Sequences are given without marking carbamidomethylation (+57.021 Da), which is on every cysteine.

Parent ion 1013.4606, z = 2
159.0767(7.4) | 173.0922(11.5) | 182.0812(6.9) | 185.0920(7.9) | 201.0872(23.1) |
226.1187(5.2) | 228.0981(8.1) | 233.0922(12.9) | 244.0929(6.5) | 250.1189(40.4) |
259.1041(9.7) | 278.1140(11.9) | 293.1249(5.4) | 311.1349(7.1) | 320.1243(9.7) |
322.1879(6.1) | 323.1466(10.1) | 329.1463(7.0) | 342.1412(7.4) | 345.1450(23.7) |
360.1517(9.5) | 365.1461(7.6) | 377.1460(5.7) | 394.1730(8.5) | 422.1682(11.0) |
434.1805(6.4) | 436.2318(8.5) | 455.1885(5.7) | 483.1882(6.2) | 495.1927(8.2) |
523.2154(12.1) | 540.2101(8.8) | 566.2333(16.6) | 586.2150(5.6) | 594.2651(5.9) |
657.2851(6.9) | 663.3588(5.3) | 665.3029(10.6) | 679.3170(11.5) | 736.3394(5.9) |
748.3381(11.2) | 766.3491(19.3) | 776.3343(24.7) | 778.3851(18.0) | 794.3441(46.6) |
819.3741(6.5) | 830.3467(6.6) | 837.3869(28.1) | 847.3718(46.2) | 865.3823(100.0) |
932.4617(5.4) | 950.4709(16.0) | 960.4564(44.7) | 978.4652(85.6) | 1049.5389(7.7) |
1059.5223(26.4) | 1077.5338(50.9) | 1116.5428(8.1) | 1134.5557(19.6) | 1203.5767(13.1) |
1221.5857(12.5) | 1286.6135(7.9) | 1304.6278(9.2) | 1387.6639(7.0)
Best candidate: EAVDQNHAIVGSTTGSNYY
ID confidence: 0.99
Mods: none
Formula: C86H128N24O33
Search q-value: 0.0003
From protein: Probable 26S proteasome regulatory subunit 6B (rpt-3, P46502)
Order not fixed by the main ion series: E1-A2, V3-N6, T13-N17
Identified fragments: 182.0812 y1 +Y, 345.1450 y2 +Y, 201.0872 b2 +EA, 657.2851 b6, 794.3441 b7 +H, 865.3823 b8 +A, 978.4652 b9 +I, 1077.5338 b10 +V, 1134.5557 b11 +G, 1221.5857 b12 +S, 586.2150 y5-NH3, 776.3343 b7-H2O, 847.3718 b8-H2O, 960.4564 b9-H2O, 1059.5223 b10-H2O, 1116.5428 b11-H2O, 1203.5767 b12-H2O, 1304.6278 b13-H2O, 173.0922 a2, 766.3491 a7, 837.3869 a8, 950.4709 a9, 1049.5389 a10, 159.0767 internal TG, 244.0929 internal DQ, 250.1189 internal NY-CO, 259.1041 internal GSN, 278.1140 internal NY, 322.1879 internal HAI, 323.1466 internal NHA, 360.1517 internal TGSN, 365.1461 internal SNY, 422.1682 internal GSNY, 436.2318 internal NHAI, 495.1927 internal DQNH

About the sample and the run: Sample: Caenorhabditis elegans. Sample conditions: strain: syp-4::ha(ie29); gfp::cosa-1(meIs8); genotype: HA-tagged SYP-4, GFP-tagged COSA-1; material: meiotic nuclei from germline; time: young adult (48 hours after L1); medium: peptone-enriched nematode growth medium with E. coli OP50; treatment: bait: anti-HA antibody (SYP-4::HA); extract: anti-HA immunoprecipitation, in-gel digestion. Proteolysis: chymotrypsin.